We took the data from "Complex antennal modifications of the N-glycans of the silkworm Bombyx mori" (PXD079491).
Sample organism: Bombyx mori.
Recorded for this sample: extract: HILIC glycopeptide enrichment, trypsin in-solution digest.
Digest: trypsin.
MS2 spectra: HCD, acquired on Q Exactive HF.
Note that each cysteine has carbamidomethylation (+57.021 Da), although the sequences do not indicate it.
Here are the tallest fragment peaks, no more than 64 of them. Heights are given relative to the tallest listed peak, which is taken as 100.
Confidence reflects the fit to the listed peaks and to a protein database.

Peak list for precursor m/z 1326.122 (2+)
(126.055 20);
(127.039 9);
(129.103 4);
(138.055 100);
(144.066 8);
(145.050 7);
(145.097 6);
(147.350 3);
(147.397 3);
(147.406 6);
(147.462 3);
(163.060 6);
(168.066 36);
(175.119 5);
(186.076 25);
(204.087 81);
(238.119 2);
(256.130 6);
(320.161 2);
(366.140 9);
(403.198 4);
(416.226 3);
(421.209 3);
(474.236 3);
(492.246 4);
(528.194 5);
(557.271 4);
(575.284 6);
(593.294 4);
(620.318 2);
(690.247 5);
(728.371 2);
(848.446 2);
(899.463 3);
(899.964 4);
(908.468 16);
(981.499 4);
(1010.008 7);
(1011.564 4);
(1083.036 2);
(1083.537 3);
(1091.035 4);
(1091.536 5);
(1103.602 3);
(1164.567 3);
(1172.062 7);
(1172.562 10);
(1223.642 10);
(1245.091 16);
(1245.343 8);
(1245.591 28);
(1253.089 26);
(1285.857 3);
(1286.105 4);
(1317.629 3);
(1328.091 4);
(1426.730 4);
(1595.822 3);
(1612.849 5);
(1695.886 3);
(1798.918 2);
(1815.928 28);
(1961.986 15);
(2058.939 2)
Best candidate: ATTFATPDAIVHVN[Glycan:HexNAc2Hex3Fuc1]R (0.90)
Modifications: an N-glycan of composition HexNAc2Hex3Fuc1 on N14
Chemical formula: C111H179N23O51
Calculated monoisotopic mass: 2650.2120 Da
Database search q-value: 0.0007
Peaks accounted for: oxonium HexNAc fragment at 138.06; oxonium HexNAc fragment at 144.07; a2 at 145.10; oxonium HexNAc-2H2O at 168.07; y1 at 175.12; oxonium HexNAc-H2O at 186.08; oxonium HexNAc at 204.09; b3-H2O at 256.13; internal-TFA at 320.16; oxonium HexHexNAc at 366.14; b4-H2O at 403.20; b4 at 421.21; b5-H2O at 474.24; b5 at 492.25; oxonium Hex2HexNAc at 528.19; b6-H2O at 575.28; b6 at 593.29; Y1++ at 908.47; Y1+Fuc++ at 981.50; Y2++ at 1010.01; Y2+Fuc++ at 1083.04; Y2+Fuc++ M+1 at 1083.54; Y3++ at 1091.04; Y3++ M+1 at 1091.54; y10-H2O at 1103.60; Y4++ at 1172.06; Y4++ M+1 at 1172.56; Y5++ at 1253.09; Y0 at 1612.85; Y1 at 1815.93; Y1+Fuc at 1961.99